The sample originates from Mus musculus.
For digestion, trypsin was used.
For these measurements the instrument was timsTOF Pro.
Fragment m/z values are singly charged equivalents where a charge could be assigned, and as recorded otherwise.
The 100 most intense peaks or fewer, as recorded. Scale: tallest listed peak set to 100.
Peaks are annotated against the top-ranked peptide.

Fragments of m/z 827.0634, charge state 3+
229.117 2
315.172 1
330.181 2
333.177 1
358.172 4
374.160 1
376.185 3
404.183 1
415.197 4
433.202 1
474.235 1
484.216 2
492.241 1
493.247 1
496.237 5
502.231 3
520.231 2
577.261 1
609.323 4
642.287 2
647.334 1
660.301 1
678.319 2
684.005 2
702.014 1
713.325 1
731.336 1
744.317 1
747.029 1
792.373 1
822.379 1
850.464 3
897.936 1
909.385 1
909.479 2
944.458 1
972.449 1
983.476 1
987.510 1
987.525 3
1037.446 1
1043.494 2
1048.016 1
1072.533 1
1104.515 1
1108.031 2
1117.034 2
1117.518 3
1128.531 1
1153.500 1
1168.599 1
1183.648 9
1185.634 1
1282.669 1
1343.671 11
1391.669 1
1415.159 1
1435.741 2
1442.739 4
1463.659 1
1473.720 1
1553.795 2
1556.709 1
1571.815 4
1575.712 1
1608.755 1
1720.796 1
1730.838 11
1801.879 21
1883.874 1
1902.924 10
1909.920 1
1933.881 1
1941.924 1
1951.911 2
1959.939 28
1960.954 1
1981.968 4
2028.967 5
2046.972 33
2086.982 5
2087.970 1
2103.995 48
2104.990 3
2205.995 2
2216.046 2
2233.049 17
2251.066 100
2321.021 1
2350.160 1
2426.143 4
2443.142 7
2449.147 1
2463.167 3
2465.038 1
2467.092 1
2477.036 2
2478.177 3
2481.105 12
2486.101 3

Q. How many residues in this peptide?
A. It contains 22 residues.

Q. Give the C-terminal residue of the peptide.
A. K (lysine).

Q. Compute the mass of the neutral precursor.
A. The neutral mass is 2478.168 Da, from (m/z − 1.00728) × 3.

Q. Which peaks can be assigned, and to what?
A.
229.117: b2
315.172: y3-18
333.177: y3
358.172: b3-18
376.185: b3
415.197: b4-18
433.202: b4
496.237: y4
502.231: b5-18
520.231: b5
577.261: b6
609.323: y5
660.301: b7-18
678.319: b7
731.336: b8-18
850.464: y7
909.385: b9
983.476: b18-18^2
987.525: y8
1037.446: b10
1043.494: y19-18^2
1117.034: y20-18^2
1117.518: y20-17^2
1183.648: y10
1343.671: y11
1442.739: y12
1553.795: y13-17
1730.838: y14
1801.879: y15
1902.924: y16
1941.924: y17-18
1959.939: y17
1960.954: y17 13C
2028.967: y18-18
2046.972: y18
2086.982: y19-17
2087.970: y19-17 13C
2103.995: y19
2104.990: y19 13C
2233.049: y20-18
2251.066: y20
2350.160: y21

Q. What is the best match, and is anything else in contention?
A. EVFGSGTAC[Carbamidomethyl]QVC[Carbamidomethyl]PVHQILYEGK
Estimated probability: 0.99

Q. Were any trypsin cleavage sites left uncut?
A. No missed sites.

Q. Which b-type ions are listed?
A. b2, b3, b4, b5, b6, b7, b9 and b10.

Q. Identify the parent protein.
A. Branched-chain-amino-acid aminotransferase, mitochondrial (Bcat2, O35855), residues 335 to 356.

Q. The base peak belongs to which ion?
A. The ion observed at m/z 2251.066 is y20. It represents the last 20 residues (FGSGTACQVCPVHQILYEGK), charge 1+.